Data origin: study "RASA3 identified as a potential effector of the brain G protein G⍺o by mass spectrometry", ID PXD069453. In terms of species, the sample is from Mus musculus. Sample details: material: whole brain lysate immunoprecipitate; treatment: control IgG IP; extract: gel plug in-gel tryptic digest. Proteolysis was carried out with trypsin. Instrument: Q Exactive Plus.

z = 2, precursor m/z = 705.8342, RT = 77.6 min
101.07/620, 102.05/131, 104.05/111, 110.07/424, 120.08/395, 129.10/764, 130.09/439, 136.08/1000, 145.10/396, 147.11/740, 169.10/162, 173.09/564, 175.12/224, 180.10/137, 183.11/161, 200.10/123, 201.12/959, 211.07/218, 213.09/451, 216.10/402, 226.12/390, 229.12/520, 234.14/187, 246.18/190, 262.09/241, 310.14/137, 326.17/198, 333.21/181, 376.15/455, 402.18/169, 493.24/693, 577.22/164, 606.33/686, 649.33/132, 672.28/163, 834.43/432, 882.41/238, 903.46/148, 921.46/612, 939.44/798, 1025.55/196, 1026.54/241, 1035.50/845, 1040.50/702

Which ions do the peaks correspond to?
147.11,y1
246.18,y2
333.21,y3
493.24,y4
606.33,y5
834.43,y7
921.46,y8
1035.50,y9
229.12,b2
376.15,b3
577.22,b5
129.10,y1-H2O
130.09,y1-NH3
903.46,y8-H2O
201.12,a2
262.09,int M[Oxidation]N
102.05,E immonium
104.05,M immonium

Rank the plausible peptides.
1) DLM[Oxidation]NSEVIC[Carbamidomethyl]SVK (confidence 99%)

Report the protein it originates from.
Sorbin and SH3 domain-containing protein 2 (Sorbs2, Q3UTJ2), residues 543 to 554.

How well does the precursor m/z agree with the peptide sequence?
Error +0.6 ppm vs. calculated m/z 705.8338.

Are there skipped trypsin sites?
No.